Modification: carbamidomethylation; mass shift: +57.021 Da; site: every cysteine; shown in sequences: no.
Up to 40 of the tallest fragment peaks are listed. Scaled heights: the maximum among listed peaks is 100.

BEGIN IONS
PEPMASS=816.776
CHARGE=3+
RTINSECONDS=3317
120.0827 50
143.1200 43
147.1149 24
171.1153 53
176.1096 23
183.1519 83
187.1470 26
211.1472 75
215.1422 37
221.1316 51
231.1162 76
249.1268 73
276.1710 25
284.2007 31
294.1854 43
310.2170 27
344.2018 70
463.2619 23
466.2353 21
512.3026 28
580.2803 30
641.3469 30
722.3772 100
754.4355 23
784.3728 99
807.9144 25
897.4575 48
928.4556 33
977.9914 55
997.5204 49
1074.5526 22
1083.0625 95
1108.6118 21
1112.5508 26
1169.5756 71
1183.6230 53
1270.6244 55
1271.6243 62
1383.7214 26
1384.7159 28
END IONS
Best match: GIIPIVNENDTVSVNEIEHVTR
Confidence: near certain, 99%
Calculated mass: 2447.2656 Da
Bond coverage: 10 of 21
Protein match: Glutamate 5-kinase (proB, A0A1D2KX62)
Protein positions: 132-153
Species: Brochothrix thermosphacta
Neutral mass: 2447.306 Da
Annotated peaks: y2 276.17, y4 512.30, y5 641.35, y6 754.44, y8 997.52, y10 1183.62, y16(2+) 928.46, y17(2+) 977.99, y19(2+) 1083.06, y19(3+) 722.38, b2 171.12, b3 284.20, y19-17(2+) 1074.55, a2 143.12, int. PIV 310.22
Probable co-eluting peptide: FTLTGSQLGFNGDFK (2+, m/z 816.42): y1 147.11, b2 249.13, y2 294.19, b4 463.26, y4 466.24, y5 580.28, y7 784.37, y8 897.46, y10 1112.55, y11 1169.58, y12 1270.62

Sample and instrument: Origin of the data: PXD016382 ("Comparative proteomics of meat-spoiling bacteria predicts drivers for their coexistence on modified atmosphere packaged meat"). Sample details: material: bacterial cells; medium: meat simulation medium; time: exponential growth phase. Digestion of the proteins employed trypsin. Acquired on Q Exactive HF-X with HCD.